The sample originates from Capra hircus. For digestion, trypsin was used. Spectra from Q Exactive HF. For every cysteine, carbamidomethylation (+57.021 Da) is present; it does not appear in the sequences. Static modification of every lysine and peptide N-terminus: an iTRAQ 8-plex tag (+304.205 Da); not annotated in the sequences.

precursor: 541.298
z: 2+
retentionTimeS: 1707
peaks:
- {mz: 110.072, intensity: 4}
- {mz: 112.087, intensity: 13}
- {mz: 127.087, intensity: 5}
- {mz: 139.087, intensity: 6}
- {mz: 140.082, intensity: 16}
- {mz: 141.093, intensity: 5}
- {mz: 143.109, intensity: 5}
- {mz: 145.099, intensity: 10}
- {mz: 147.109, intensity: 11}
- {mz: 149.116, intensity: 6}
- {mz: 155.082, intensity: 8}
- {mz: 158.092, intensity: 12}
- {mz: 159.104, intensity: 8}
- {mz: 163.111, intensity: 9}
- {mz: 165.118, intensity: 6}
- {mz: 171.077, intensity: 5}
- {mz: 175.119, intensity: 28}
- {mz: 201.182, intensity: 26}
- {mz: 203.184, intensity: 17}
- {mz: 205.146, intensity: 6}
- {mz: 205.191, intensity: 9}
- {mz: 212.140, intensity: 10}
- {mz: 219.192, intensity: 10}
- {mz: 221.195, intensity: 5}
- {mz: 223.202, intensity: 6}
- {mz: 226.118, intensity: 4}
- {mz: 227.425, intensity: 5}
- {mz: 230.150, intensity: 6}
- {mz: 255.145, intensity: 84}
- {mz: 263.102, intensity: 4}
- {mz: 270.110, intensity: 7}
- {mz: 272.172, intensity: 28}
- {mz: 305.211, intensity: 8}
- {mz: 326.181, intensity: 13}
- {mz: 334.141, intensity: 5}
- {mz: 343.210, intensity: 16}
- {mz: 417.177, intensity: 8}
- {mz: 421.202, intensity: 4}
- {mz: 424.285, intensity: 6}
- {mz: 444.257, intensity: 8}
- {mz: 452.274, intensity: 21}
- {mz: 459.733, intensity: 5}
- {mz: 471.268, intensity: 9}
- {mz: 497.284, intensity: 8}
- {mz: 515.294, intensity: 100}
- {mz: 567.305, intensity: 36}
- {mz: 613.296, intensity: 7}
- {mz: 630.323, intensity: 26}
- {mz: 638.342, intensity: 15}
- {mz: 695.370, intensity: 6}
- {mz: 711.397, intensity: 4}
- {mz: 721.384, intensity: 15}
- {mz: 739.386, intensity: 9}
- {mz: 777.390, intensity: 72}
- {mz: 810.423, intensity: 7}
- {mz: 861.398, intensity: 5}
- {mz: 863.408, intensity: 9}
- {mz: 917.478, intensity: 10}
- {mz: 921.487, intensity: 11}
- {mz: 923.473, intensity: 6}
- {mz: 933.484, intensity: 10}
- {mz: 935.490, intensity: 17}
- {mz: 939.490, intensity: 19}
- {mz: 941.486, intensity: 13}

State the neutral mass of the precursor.
First m/z − 1.00728, then × 2: 1080.581 Da.

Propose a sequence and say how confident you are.
1. FDATAPR (near certain, 99%)

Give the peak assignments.
* 112.087 = imm R-NH3
* 158.092 = y(1)-NH3
* 175.119 = y(1)
* 255.145 = y(2)-NH3
* 272.172 = y(2)
* 305.211 = tag ion
* 326.181 = y(3)-NH3
* 343.210 = y(3)
* 424.285 = a(1)
* 444.257 = y(4)
* 452.274 = b(1)
* 497.284 = y(5)-H2O
* 515.294 = y(5)
* 567.305 = b(2)
* 613.296 = y(6)-NH3
* 630.323 = y(6)
* 638.342 = b(3)
* 711.397 = a(4)
* 721.384 = b(4)-H2O
* 739.386 = b(4)
* 810.423 = b(5)

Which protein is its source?
Galactosylgalactosylxylosylprotein 3-beta-glucuronosyltransferase (B3GAT3, A0A452EV34), residues 271 to 277.

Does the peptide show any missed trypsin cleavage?
The peptide contains none.

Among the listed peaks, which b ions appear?
b1, b2, b3, b4 and b5.

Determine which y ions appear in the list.
y1, y2, y3, y4, y5 and y6.